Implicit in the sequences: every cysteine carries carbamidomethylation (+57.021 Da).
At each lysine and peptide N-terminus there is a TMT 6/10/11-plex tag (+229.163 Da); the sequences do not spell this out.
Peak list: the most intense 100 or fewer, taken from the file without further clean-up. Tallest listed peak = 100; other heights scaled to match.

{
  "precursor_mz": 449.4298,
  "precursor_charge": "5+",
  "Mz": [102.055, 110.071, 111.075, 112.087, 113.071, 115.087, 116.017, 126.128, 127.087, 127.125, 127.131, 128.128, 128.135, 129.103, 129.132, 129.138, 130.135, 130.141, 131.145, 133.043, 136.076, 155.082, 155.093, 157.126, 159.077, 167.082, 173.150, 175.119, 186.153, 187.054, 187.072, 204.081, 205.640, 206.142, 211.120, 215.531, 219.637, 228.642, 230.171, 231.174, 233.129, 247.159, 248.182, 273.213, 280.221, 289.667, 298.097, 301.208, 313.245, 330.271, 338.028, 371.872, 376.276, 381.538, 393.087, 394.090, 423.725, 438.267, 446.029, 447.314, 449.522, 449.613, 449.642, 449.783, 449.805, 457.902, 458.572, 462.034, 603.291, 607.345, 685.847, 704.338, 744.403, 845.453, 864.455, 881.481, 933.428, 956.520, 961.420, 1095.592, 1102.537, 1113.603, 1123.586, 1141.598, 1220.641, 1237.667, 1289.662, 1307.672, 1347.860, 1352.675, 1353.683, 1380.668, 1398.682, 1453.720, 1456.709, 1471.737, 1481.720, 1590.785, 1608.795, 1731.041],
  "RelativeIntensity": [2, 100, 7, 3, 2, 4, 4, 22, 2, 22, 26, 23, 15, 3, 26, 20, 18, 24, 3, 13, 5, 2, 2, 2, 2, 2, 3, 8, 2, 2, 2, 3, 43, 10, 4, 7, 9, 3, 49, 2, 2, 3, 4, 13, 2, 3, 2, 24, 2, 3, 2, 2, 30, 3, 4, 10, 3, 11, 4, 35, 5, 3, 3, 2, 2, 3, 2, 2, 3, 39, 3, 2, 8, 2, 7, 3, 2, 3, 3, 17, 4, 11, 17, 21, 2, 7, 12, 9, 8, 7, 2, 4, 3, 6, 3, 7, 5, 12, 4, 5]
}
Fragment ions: 376.276 [y1 +K]; 447.314 [y2 +A]; 607.345 [y3 +C]; 744.403 [y4 +H]; 845.453 [y5 +T]; 1102.537 [y7 +PC]; 301.208 [b1 +A]; 438.267 [b2 +H]; 219.637 [b2++]; 881.481 [b6]; 1141.598 [b8 +PY]; 1398.682 [b10 +PC]; 289.667 [b4-H2O++]; 864.455 [b6-NH3]; 1123.586 [b8-H2O]; 1220.641 [b9-H2O]; 1380.668 [b10-H2O]; 1481.720 [b11-H2O]; 273.213 [a1]; 1113.603 [a8]; 446.029 [precursor-NH3^5]; 159.077 [internal TG]; 187.072 [internal GE]; 298.097 [internal HC]; 102.055 [imm(E)]; 110.071 [imm(H)]; 112.087 [imm(R-NH3)]; 133.043 [imm(C(cam))]; 136.076 [imm(Y)]; 230.171 [whole tag]; 126.128 [reporter ion]; 127.125 [reporter ion]; 127.131 [reporter ion]; 128.128 [reporter ion]; 128.135 [reporter ion]; 129.132 [reporter ion]; 129.138 [reporter ion]; 130.135 [reporter ion]; 130.141 [reporter ion]; 131.145 [reporter ion]; 111.075 [imm(H) M+1]; 231.174 [whole tag M+1]
Proposed peptides:
  AHTGERPYPCTHCAK	0.99
Modified residues: only the fixed ones
Elemental formula: C90[13C]8H153N27[15N]2O27S2
Monoisotopic mass: 2242.1141 Da
Cleavages seen: 9 of 14
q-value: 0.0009
Taxon: Homo sapiens

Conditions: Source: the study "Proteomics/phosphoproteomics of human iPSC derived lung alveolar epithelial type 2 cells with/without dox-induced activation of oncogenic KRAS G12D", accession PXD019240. The sample was taken from Homo sapiens. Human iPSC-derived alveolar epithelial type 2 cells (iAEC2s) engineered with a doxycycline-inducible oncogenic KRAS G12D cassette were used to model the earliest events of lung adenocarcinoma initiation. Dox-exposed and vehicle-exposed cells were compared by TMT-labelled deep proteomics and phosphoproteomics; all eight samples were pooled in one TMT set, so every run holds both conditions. Sample conditions: strain: iPSC line with NKX2-1 GFP and SFTPC tdTomato reporters; material: iPSC-derived alveolar epithelial type 2 cells; genotype: doxycycline-inducible KRAS G12D in AAVS1; extract: whole proteome; tmt mix: doxycycline vs vehicle. Protease: trypsin. Note that the instrument was Q Exactive HF-X. Note that fragments of known charge are reported as if singly charged.